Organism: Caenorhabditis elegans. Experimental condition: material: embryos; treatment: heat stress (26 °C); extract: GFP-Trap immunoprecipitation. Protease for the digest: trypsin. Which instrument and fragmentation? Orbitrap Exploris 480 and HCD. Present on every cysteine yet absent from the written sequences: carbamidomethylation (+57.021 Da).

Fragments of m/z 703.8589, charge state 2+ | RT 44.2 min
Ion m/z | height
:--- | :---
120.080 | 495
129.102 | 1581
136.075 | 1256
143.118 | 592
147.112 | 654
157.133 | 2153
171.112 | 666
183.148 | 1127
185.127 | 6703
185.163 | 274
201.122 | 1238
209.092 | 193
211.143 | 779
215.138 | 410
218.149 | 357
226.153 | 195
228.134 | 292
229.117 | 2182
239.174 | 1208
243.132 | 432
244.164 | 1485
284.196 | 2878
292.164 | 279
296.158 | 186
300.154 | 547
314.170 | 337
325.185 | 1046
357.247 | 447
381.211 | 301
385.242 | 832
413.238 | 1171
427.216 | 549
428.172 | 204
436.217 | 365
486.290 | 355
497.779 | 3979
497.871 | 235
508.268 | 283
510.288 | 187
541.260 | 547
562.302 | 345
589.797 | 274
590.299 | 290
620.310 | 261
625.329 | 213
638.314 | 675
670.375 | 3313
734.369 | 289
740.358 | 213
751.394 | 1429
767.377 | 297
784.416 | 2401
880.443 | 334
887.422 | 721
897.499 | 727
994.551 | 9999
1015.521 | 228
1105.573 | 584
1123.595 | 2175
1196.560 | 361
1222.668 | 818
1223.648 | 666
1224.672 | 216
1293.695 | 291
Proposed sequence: LDYKFDLMYAK
Probability correct: 0.90
Mods: none
Error: +5.7 ppm
Intensity explained: 17%
Backbone bonds with an ion: 8 of 10
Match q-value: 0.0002
Observed mass: 1405.703 Da
Order not fixed by the main ion series: L1-D2, L7-M8
What each peak is: imm. F 120.08, y1-H2O 129.10, imm. Y 136.08, y1 147.11, a2 201.12, y2 218.15, b2 229.12, y3 381.21, y8 2+ 508.27, y9 2+ 589.80, y9 2+ isotope 590.30, y5 625.33, y10-H2O 2+ 638.31, y6 740.36, y7 887.42, y8 1015.52